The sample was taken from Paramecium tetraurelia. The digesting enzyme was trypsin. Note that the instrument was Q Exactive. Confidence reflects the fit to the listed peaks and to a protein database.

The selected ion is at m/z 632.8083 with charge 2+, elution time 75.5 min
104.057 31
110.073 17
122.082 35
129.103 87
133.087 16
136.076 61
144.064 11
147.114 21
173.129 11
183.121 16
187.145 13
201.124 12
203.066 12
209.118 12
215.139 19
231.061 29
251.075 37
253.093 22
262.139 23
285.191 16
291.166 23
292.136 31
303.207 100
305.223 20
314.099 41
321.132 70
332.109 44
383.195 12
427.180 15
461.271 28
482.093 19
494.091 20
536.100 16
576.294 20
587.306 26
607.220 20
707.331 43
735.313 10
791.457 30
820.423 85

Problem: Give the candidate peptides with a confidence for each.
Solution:
1. DDTIIMDGIGSK | very strong, 99%

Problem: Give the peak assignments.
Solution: 147.11 [y1]; 291.17 [y3]; 461.27 [y5]; 576.29 [y6]; 707.33 [y7]; 820.42 [y8]; 231.06 [b2]; 332.11 [b3]; 129.10 [y1-18]; 314.10 [b3-18]; 427.18 [b4-18]; 203.07 [a2]

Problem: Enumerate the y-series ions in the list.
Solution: y1, y3, y5, y6, y7 and y8.

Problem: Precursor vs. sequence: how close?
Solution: Theoretical m/z 632.8081; mass error +0.3 ppm.

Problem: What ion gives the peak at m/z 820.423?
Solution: The peak at m/z 820.423 is the ion y8, which here means the last 8 residues (IMDGIGSK), charge 1+.

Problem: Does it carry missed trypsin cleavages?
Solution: No missed cleavages.